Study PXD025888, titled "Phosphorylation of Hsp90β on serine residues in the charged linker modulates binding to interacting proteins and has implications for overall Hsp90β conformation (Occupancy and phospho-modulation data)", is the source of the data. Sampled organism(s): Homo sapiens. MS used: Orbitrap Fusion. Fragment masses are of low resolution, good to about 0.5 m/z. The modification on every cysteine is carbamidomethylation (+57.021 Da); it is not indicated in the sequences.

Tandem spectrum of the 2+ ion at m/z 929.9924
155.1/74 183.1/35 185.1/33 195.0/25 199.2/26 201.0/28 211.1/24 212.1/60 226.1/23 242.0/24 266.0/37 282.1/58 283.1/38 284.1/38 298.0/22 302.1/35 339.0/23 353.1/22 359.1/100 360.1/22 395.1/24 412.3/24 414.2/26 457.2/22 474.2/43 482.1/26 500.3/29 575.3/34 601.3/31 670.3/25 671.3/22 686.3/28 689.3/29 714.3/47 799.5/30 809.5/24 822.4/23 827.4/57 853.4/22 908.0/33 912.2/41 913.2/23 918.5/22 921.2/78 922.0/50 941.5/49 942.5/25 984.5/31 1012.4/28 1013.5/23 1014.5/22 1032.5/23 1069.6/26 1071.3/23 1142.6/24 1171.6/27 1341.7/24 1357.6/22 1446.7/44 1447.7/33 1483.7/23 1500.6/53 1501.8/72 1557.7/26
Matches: {"R[Label:13C(6)15N(4)]VYATILNAGTNTDGFK[Label:13C(6)15N(2)]": 0.99}
Calculated monoisotopic mass: 1857.9704 Da
Precursor error: -0.1 ppm
Cleavages seen: 14 of 16
Protein match: Fatty acid synthase (FASN, P49327)
Protein positions: 241-257
Precursor neutral mass: 1857.970 Da
Peak labels: 155.1 = y1+; 266.0 = b2+; 284.1 = y2-H2O+; 302.1 = y2+; 359.1 = y3+; 360.1 = y3+ M+1; 412.3 = b3-NH3+; 457.2 = y4-NH3+; 474.2 = y4+; 482.1 = b4-H2O+; 500.3 = b4+; 575.3 = y5+; 601.3 = b5+; 689.3 = y6+; 714.3 = b6+; 809.5 = b7-H2O+; 827.4 = b7+; 918.5 = y9+; 921.2 = prec-H2O++; 941.5 = b8+; 942.5 = b8+ M+1; 1012.4 = b9+; 1013.5 = b9+ M+1; 1032.5 = y10+; 1069.6 = b10+; 1142.6 = a11+; 1341.7 = y13-H2O+; 1483.7 = b14-NH3+; 1500.6 = b14+; 1557.7 = b15+